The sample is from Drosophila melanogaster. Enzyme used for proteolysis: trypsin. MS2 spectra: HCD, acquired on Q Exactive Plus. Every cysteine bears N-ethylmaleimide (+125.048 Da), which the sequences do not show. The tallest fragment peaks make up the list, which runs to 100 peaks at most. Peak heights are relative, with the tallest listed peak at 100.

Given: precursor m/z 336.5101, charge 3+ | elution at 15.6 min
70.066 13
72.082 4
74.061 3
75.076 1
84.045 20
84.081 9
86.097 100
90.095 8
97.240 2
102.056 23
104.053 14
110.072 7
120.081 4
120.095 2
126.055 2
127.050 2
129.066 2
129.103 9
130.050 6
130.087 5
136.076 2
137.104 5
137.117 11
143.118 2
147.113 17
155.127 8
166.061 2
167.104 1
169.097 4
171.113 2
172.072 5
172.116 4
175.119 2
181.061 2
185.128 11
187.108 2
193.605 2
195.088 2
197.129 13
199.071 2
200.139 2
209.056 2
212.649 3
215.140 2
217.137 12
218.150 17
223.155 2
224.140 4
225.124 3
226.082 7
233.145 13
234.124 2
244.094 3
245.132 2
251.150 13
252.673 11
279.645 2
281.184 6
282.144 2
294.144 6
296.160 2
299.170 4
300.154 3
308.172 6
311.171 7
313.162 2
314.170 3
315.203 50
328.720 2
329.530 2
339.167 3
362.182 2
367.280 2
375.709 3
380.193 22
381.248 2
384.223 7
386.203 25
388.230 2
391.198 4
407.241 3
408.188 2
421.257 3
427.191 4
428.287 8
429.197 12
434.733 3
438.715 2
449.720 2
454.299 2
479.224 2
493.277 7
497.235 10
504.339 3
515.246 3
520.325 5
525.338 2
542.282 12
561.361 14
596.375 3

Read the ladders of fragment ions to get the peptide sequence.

The uncharged mass of the precursor at m/z 336.5101 (3+) is 1006.508 Da.

y ladder (C-terminus first), start = water + proton (19.018):
y1 185.128: +166.110 = R(+10.01)
y2 299.170: +114.042 = N
y3 386.203: +87.033 = S
y4 515.246: +129.043 = E
MH+ - last y ion: 492.27 = a stretch that the mass alone does not identify

b ions: N-terminus first, starting mass one proton (1.007):
b2 251.150: +250.143 = a gap that may be H + L/I (this step gives no order)
b3 380.193: +129.043 = E
b4 493.277: +113.084 = L/I

Reading, N- to C-terminus: <gap 250.143>ELESNR[Label:13C(6)15N(4)] (unresolved stretches are given as masses). Each L may be isoleucine.

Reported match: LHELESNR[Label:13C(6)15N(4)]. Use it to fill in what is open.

Gap 250.143 -> LH (250.143)
Peptide mass: 1006.507 Da (calculated).

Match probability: 0.99
Matched peaks:
84.045	immonium E-H2O
86.097	immonium L/I
102.056	immonium E
110.072	immonium H
185.128	y1
193.605	y3++
223.155	a2
251.150	b2
282.144	y2-NH3
299.170	y2
362.182	b3-H2O
380.193	b3
386.203	y3
438.715	y7-H2O++
493.277	b4
497.235	y4-H2O
515.246	y4